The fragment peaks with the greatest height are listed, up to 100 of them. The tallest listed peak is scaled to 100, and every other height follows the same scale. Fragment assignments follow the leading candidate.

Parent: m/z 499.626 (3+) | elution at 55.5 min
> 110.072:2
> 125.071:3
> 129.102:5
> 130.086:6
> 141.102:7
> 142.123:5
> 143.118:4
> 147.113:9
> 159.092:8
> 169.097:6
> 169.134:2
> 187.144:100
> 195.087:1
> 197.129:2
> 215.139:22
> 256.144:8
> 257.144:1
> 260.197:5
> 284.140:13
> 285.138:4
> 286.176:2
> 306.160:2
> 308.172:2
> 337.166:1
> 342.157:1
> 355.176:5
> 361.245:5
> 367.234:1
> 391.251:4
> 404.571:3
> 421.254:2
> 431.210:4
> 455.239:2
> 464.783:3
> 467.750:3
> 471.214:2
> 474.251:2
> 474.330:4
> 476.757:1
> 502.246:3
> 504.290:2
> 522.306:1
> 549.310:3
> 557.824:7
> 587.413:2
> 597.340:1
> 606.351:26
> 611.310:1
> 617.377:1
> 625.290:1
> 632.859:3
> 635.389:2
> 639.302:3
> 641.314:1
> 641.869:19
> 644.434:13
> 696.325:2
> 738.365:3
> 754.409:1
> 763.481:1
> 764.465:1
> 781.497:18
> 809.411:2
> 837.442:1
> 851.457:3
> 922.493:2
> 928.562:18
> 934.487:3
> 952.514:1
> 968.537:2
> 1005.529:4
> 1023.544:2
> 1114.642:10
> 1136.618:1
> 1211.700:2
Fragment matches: 147.11 = y1+ +K; 260.20 = y2+ +L; 361.25 = y3+ +T; 474.33 = y4+ +L; 587.41 = y5+ +I; 644.43 = y6+ +G; 781.50 = y7+ +H; 391.25 = y7++; 928.56 = y8+ +F; 464.78 = y8++; 1114.64 = y9+ +W; 557.82 = y9++; 1211.70 = y10+ +P; 606.35 = y10++; 404.57 = y10+++; 641.87 = y11++ +A; 215.14 = b2+ +TI; 286.18 = b3+ +A; 1023.54 = b9+; 1136.62 = b10+ +L; 129.10 = y1-H2O+; 130.09 = y1-NH3+; 763.48 = y7-H2O+; 764.47 = y7-NH3+; 549.31 = y9-NH3++; 597.34 = y10-H2O++; 632.86 = y11-H2O++; 197.13 = b2-H2O+; 1005.53 = b9-H2O+; 187.14 = a2+; 141.10 = AP-CO internal; 169.10 = AP internal; 195.09 = HG internal; 256.14 = PW-CO internal; 284.14 = PW internal; 308.17 = HGI internal; 342.16 = FHG internal; 355.18 = APW internal; 421.25 = HGIL internal; 431.21 = PWF internal; 455.24 = FHGI internal; 471.21 = WFH internal; 502.25 = APWF internal; 625.29 = PWFHG internal; 110.07 = imm(H); 159.09 = imm(W)
Sequence: TIAPWFHGILTLK
Probability correct: 0.99
PTMs: none
Monoisotopic mass: 1495.8551 Da
Intensity explained: 85%
Backbone bonds with an ion: 11 of 12
From protein: SH2 domain-containing protein 4A (SH2D4A, Q9H788)
Residues: 343-355
Organism: Homo sapiens
Observed mass: 1495.856 Da
Stretches of unproven order: T1-I2

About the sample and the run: In terms of species, the sample is from Homo sapiens. Fragmented by HCD.